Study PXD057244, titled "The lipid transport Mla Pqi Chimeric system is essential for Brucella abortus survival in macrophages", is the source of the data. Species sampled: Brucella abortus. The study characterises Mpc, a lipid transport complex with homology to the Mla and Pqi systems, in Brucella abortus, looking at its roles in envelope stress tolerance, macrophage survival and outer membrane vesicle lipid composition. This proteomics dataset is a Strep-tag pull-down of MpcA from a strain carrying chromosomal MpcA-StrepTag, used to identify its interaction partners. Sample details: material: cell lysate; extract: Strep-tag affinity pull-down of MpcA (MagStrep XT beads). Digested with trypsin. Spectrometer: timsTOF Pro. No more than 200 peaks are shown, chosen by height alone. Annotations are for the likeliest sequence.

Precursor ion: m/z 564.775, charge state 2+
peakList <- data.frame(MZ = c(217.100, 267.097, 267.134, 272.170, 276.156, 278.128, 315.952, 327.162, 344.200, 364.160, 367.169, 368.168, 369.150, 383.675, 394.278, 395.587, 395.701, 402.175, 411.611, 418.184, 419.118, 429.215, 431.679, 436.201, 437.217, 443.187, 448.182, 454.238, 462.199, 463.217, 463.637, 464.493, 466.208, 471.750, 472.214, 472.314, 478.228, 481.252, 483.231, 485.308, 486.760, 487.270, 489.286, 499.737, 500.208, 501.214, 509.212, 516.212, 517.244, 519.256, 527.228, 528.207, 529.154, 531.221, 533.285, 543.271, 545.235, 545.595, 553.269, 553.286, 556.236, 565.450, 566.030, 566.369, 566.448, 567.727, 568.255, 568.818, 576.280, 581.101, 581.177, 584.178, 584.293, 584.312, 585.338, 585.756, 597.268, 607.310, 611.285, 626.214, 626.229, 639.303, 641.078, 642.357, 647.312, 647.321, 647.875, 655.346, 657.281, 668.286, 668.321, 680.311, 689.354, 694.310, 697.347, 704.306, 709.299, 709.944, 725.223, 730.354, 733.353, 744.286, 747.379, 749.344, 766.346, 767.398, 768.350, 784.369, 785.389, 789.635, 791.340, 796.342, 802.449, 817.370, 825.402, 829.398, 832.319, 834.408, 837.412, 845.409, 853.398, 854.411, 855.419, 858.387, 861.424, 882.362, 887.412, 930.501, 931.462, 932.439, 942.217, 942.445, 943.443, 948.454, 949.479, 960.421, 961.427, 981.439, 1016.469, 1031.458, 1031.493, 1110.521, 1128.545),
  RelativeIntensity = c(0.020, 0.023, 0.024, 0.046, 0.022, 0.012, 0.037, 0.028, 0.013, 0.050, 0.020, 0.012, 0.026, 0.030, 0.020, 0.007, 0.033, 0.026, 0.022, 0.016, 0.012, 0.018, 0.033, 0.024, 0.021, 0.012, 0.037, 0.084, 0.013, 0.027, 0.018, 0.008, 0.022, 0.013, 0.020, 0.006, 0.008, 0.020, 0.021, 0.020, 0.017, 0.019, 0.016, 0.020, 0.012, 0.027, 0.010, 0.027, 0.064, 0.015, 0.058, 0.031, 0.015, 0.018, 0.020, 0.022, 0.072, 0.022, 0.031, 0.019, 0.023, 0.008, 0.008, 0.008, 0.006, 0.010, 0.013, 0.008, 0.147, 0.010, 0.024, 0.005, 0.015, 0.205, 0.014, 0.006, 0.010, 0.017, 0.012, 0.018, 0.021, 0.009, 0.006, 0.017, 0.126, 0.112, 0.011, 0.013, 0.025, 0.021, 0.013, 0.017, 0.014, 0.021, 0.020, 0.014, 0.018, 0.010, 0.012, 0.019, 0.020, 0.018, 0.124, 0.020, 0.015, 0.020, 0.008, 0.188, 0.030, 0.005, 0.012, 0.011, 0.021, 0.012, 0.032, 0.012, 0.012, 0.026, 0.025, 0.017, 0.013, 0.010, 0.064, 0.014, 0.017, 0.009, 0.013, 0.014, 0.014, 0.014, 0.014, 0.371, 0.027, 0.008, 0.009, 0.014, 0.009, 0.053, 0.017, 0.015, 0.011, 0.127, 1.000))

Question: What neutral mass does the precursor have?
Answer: That works out to 1127.535 Da: (m/z − 1.00728) × 2.

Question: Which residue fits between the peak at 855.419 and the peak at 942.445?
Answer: The difference is 87.026, which corresponds to serine (S), residue mass 87.032.

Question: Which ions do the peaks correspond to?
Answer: 276.156 y2 | 519.256 y4 | 576.280 y5 | 647.312 y6 | 784.369 y7 | 855.419 y8 | 942.445 y9 | 553.269 b6 | 853.398 b9 | 837.412 y8-18 | 463.217 y9-17^2 | 327.162 b4-18 | 825.402 a9 | 1128.545 p | 943.443 y9 isotope

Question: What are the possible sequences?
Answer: SVSAHAGGWEK
Estimated probability: 0.99
Other contenders: none

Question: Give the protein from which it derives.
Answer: D-3-phosphoglycerate dehydrogenase (serA-2, Q577L4), residues 132 to 142.